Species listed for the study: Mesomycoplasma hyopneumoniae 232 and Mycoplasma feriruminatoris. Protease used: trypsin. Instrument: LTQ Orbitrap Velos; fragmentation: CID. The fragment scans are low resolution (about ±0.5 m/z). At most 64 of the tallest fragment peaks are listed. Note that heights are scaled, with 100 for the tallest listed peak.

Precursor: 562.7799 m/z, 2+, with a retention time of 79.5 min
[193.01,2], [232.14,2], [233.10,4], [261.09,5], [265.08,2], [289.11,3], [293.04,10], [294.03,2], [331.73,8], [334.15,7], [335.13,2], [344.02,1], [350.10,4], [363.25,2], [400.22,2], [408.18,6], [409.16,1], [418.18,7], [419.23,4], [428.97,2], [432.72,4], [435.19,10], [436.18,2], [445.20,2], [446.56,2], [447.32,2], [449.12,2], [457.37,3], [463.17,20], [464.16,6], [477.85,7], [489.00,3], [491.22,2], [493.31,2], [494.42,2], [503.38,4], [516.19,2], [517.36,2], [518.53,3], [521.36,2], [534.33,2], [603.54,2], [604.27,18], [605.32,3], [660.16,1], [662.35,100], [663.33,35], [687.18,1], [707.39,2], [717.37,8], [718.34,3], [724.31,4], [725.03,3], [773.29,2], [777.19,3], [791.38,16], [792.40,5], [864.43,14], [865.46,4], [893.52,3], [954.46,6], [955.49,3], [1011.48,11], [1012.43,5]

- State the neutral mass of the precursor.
  Applying (m/z − 1.00728) × 2 yields 1123.545 Da.

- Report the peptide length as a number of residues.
  Its length is 9 residues.

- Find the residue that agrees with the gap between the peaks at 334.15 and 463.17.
  The separation is 129.02, consistent with glutamate (E) at residue mass 129.04.

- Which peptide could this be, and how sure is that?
  IGYEPFWGR
Chance of being right: 0.99

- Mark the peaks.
  m/z 232.14: y2
m/z 331.73: y5^2
m/z 334.15: b3
m/z 400.22: y3-18
m/z 418.18: y3
m/z 435.19: a4
m/z 445.20: b4-18
m/z 463.17: b4
m/z 464.16: b4 isotope
m/z 477.85: y7^2
m/z 662.35: y5
m/z 663.33: y5 isotope
m/z 707.39: b6
m/z 791.38: y6
m/z 792.40: y6 isotope
m/z 893.52: b7
m/z 954.46: y7
m/z 955.49: y7 isotope
m/z 1011.48: y8
m/z 1012.43: y8 isotope

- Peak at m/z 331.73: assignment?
  You are looking at y5^2 at m/z 331.73, which corresponds to the last 5 residues (PFWGR), charge 2+.